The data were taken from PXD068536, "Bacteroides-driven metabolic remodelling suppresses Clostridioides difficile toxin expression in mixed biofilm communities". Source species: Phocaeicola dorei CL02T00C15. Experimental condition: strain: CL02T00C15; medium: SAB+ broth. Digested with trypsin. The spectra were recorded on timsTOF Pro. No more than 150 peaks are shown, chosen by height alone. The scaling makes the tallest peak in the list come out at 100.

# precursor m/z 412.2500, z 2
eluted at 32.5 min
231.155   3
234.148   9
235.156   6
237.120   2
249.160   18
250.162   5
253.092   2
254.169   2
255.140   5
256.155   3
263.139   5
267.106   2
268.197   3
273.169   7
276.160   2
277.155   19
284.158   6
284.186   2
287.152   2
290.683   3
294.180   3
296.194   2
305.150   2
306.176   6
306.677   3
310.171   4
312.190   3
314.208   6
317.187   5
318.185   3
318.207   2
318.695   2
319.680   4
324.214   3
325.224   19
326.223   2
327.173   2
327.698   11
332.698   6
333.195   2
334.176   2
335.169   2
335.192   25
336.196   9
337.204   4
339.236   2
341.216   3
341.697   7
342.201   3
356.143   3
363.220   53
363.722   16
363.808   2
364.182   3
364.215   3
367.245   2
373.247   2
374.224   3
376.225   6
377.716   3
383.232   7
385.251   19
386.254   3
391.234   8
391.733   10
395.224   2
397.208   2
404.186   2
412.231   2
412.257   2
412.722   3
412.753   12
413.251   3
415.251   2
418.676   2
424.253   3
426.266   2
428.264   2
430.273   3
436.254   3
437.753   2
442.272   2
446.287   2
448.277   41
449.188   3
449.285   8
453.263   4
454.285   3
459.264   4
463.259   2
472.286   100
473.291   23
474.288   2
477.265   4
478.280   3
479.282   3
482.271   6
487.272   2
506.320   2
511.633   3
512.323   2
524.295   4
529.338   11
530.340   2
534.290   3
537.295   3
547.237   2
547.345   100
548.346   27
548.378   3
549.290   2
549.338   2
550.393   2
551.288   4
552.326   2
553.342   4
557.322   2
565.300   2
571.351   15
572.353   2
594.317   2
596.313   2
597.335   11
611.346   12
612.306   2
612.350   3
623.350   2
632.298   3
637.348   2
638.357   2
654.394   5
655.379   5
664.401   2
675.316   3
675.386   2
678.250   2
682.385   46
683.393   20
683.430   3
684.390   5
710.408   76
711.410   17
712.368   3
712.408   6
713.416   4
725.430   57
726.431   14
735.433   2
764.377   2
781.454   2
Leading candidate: LYVLTSK
Confidence: 0.98
Modified residues: none; Error: +0.4 ppm; Share of listed intensity explained: 32%; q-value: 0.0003; Precursor neutral mass: 822.485 Da; Stretches of unproven order: S6-K7
Fragment matches: 547.35 is y5 | 710.41 is y6 | 448.28 is y4 | 548.35 is y5 13C | 335.19 is y3 | 277.16 is b2 | 249.16 is a2 | 711.41 is y6 13C | 529.34 is y5-H2O | 336.20 is y3 13C | 234.15 is y2 | 314.21 is internal VLT | 376.23 is b3 | 712.41 is y6 13C2 | 250.16 is a2 13C | 713.42 is y6 13C3 | 530.34 is y5-H2O 13C